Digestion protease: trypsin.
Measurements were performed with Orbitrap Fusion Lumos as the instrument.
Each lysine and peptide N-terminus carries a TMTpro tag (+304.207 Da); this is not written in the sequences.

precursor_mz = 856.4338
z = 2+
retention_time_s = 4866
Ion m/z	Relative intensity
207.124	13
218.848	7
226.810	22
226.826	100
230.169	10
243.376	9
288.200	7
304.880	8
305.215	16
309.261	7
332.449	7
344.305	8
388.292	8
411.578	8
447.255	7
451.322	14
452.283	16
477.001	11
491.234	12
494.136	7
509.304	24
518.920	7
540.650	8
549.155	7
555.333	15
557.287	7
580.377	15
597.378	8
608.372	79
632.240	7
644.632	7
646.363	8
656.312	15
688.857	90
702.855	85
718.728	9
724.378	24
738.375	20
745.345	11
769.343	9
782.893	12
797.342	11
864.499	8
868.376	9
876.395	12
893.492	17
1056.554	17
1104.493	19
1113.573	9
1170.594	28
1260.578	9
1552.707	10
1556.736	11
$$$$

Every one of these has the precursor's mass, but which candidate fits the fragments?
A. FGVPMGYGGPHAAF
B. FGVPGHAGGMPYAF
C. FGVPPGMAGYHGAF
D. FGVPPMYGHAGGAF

A, that is, FGVPMGYGGPHAAF. Matched b and y ions stand at 13 for A, 6 for B, 6 for C and 6 for D.

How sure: 99%
Annotated peaks: whole tag (305.215) | b1 (452.283) | b2 (509.304) | a3 (580.377) | b3 (608.372) | y7 (656.312) | b11++ (702.855) | b12++ (738.375) | y9 (876.395) | b6 (893.492) | b7 (1056.554) | y11 (1104.493) | b8 (1113.573) | b9 (1170.594) | y13 (1260.578)